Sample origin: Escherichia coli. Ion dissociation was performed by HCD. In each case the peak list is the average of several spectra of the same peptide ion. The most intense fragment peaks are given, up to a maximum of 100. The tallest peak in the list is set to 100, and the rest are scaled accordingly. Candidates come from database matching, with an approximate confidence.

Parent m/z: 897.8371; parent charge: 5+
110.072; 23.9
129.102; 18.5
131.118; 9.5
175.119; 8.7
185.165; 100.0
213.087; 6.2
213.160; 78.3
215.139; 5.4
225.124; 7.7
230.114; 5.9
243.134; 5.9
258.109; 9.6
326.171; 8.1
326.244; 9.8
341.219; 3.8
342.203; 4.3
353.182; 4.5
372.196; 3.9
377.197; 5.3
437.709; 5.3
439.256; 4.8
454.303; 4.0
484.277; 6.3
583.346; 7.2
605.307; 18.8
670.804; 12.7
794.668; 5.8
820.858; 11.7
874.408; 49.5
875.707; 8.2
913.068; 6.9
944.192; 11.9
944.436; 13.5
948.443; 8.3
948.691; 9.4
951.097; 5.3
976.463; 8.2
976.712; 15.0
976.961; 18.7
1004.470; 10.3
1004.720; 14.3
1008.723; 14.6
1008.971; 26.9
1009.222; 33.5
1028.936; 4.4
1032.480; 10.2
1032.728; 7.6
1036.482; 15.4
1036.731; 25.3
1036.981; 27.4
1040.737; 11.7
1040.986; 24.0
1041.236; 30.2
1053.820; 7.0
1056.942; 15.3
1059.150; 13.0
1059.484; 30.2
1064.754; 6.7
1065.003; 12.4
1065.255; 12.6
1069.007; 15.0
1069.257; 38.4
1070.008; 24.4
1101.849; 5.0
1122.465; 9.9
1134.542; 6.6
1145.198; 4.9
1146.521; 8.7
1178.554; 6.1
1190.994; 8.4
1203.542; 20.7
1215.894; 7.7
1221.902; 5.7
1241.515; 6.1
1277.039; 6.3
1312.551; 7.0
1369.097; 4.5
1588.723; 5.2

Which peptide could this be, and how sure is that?
1) LVIQELQQTEKPDIIIAATHMGHYDNGEHGSNAPGDVEMAR - 99%

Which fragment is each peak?
110.072  immonium H
175.119  y(1)
185.165  a(2)
213.087  PD internal
213.160  b(2)
215.139  EL-CO internal
225.124  EL-H2O internal
230.114  QT internal
243.134  EL internal
258.109  QE internal
326.171  PDI internal
326.244  b(3)
341.219  VIQ internal
342.203  DII internal
377.197  y(3)
437.709  y(8)^2+
439.256  PDII internal
454.303  b(4)
484.277  IQEL internal
583.346  b(5)
605.307  y(5)
670.804  y(13)^2+
820.858  y(16)^2+
874.408  y(8)
913.068  y(26)^3+
1056.942  y(20)^2+
1059.150  y(30)^3+
1059.484  y(10)
1101.849  y(31)^3+
1122.465  y(21)^2+
1146.521  y(11)
1178.554  y(33)^3+
1190.994  y(22)^2+
1203.542  y(12)
1241.515  y(23)^2+
1277.039  y(24)^2+
1312.551  y(25)^2+
1369.097  y(26)^2+

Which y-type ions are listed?
y1, y3, y5, y8, y10, y11, y12, y13, y16, y20, y21, y22, y23, y24, y25, y26, y30, y31 and y33.

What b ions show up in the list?
b2, b3, b4 and b5.

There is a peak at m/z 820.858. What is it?
The ion observed at m/z 820.858 is y(16)^2+. It represents the last 16 residues (NGEHGSNAPGDVEMAR), charge 2+.

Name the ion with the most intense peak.
The signal at m/z 185.165 is annotated a(2): the first 2 residues (LV), charge 1+, minus CO.